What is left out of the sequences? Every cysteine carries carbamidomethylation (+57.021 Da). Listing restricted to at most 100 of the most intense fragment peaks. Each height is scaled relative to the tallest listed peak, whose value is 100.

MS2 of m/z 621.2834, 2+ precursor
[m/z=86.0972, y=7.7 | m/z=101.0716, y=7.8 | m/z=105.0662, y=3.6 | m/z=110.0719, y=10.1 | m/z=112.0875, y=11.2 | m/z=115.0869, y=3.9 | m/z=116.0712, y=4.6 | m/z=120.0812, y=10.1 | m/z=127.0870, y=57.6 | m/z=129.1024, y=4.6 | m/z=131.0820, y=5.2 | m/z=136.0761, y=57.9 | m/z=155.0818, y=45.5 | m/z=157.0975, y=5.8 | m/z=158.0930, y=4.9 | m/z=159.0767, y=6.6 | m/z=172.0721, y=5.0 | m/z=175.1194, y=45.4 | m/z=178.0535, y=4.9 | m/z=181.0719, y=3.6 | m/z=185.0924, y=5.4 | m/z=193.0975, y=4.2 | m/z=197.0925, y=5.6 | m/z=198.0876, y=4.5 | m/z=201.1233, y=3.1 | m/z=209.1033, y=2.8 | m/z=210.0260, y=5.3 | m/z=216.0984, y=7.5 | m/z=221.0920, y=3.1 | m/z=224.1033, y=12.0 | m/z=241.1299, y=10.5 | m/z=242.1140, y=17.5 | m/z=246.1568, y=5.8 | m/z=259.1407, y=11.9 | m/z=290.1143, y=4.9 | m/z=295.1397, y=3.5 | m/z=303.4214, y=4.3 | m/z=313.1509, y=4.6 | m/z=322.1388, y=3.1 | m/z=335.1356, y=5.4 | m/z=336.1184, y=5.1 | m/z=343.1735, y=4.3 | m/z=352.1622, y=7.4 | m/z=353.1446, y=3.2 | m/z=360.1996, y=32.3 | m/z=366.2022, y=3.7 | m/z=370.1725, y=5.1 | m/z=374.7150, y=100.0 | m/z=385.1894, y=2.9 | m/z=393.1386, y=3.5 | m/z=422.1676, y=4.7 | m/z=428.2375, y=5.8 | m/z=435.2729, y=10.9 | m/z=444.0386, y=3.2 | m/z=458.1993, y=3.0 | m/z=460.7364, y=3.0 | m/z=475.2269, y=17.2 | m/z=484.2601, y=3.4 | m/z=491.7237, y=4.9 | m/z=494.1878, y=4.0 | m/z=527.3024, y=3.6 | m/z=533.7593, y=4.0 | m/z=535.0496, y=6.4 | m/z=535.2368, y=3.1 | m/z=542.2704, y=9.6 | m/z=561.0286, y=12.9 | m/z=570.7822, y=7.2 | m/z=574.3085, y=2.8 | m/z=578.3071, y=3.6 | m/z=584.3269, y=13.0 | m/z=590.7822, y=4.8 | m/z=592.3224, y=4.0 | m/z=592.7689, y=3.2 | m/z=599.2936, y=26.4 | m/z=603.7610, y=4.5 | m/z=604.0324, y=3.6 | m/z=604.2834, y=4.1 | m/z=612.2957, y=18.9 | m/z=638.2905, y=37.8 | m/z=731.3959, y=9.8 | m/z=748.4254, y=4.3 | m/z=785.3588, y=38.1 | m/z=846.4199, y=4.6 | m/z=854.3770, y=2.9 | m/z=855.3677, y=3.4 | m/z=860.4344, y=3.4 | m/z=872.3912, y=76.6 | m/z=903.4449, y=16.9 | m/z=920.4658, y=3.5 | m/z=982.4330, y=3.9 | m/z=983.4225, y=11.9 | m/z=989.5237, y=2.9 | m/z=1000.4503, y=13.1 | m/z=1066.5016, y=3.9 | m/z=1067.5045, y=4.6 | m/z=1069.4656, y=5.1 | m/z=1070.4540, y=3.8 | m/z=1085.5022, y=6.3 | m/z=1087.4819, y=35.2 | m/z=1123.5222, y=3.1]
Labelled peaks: 175.1194 (y1 +R) | 246.1568 (y2 +A) | 360.1996 (y3 +N) | 475.2269 (y4 +D) | 638.2905 (y5 +Y) | 785.3588 (y6 +F) | 872.3912 (y7 +S) | 1000.4503 (y8 +Q) | 1087.4819 (y9 +S) | 592.7689 (y10^2+ +P) | 155.0818 (b2 +GP) | 242.1140 (b3 +S) | 370.1725 (b4 +Q) | 158.0930 (y1-NH3) | 343.1735 (y3-NH3) | 458.1993 (y4-NH3) | 854.3770 (y7-H2O) | 855.3677 (y7-NH3) | 982.4330 (y8-H2O) | 983.4225 (y8-NH3) | 491.7237 (y8-H2O^2+) | 1069.4656 (y9-H2O) | 1070.4540 (y9-NH3) | 535.2368 (y9-H2O^2+) | 224.1033 (b3-H2O) | 352.1622 (b4-H2O) | 353.1446 (b4-NH3) | 127.0870 (a2) | 157.0975 (int. PS-CO) | 185.0924 (int. PS) | 198.0876 (int. SQ-H2O) | 216.0984 (int. SQ) | 295.1397 (int. PSQ-H2O) | 313.1509 (int. PSQ) | 393.1386 (int. YDN) | 101.0716 (Q immonium) | 112.0875 (R-NH3 immonium) | 120.0812 (F immonium) | 136.0761 (Y immonium)
Match: GPSQSFYDNAR (firm, 99%)
Mods: none | Molecular formula: C53H76N16O19 | Calculated monoisotopic mass: 1240.5473 Da | Precursor mass error: +4.0 ppm | Explained intensity: 57% | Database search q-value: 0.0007 | Protein: Exported protein (NITINOP_1647, A0A0S4KTZ8) | Species: Candidatus Nitrospira | Measured neutral mass: 1240.552 Da | Residues whose order the peaks leave open: none

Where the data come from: Organism(s): Candidatus Nitrospira inopinata. Enzyme: trypsin. Acquisition: HCD on Q Exactive HF.